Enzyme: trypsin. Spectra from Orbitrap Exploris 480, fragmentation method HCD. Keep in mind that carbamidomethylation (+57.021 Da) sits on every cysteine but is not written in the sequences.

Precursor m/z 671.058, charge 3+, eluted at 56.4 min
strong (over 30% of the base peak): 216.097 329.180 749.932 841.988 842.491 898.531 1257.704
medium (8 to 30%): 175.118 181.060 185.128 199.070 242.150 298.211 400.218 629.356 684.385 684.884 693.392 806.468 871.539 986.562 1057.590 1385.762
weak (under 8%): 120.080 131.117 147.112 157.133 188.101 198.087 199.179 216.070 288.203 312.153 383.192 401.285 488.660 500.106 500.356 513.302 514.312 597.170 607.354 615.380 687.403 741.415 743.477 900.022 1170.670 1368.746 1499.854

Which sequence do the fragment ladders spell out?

Precursor m/z = 671.058, charge = 3+, neutral mass = 2010.152 Da.

y ladder as read from the C-terminus, with water plus a proton (19.018) as the base:
y1 175.118: +156.100 = R
y2 288.203: +113.085 = L/I
y3 401.285: +113.082 = L/I
y4 500.356: +99.071 = V
y5 615.380: +115.024 = D
y6 743.477: +128.097 = K
y7 871.539: +128.062 = Q
y8 986.562: +115.023 = D
y9 1057.590: +71.028 = A
y10 1170.670: +113.080 = L/I
y11 1257.704: +87.034 = S
y12 1385.762: +128.058 = Q
Taking the last y ion from MH+ leaves 625.40 = a gap, left open

Reading the b ions from the N-terminus, with a proton (1.007) as the start:
b2 216.097: +215.090 = maybe N + T, or Q + S; order not shown
b3 329.180: +113.083 = L/I
b4 400.218: +71.038 = A
b5 513.302: +113.084 = L/I

From b 513.302, y 1385.762 and the neutral mass: 113.10 = L/I

Partial sequence: (215.090 Da)LALLQSLADQKDVLLR. Leu and Ile weigh the same, so both are written L.

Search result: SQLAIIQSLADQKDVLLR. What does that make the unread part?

- SQ: calculated 215.091, observed 215.090
Its calculated mass is 2010.147 Da, and the precursor gives 2010.152.

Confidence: secure
Ions assigned: 157.133 int(LA-CO); 175.118 y1; 185.128 int(LA); 188.101 a2; 198.087 b2-H2O; 199.070 b2-NH3; 216.097 b2; 242.150 int(QL); 288.203 y2; 298.211 int(LAI); 312.153 b3-NH3; 329.180 b3; 383.192 b4-NH3; 400.218 b4; 401.285 y3; 500.356 y4; 513.302 b5; 615.380 y5; 629.356 y11^2; 684.385 y12-H2O^2; 684.884 y12-NH3^2; 693.392 y12^2; 741.415 y13-NH3^2; 743.477 y6; 749.932 y13^2; 806.468 y14^2; 841.988 y15^2; 842.491 y15^2 M+1; 871.539 y7; 898.531 y16^2; 986.562 y8; 1057.590 y9; 1170.670 y10; 1257.704 y11; 1368.746 y12-NH3; 1385.762 y12